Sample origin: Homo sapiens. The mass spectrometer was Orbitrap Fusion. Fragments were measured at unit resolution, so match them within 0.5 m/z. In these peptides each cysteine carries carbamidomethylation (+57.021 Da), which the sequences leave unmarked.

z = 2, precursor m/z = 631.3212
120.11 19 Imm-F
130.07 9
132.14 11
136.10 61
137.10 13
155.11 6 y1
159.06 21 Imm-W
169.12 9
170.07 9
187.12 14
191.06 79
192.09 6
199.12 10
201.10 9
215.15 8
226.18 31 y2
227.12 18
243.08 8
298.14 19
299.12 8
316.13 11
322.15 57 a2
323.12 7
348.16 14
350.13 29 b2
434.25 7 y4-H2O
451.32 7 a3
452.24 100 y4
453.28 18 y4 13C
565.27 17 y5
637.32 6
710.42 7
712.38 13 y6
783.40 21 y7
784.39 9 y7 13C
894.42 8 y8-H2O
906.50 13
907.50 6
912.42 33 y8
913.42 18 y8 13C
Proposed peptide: YWEAFLPEAK(+8)
ID confidence: 99%
Formula: C56[13C]6H84N10[15N]2O16 | Calculated monoisotopic mass: 1260.6270 Da | Precursor mass error: +0.7 ppm | Precursor neutral mass: 1260.628 Da | Order not fixed by the main ion series: Y1-W2, P7-E8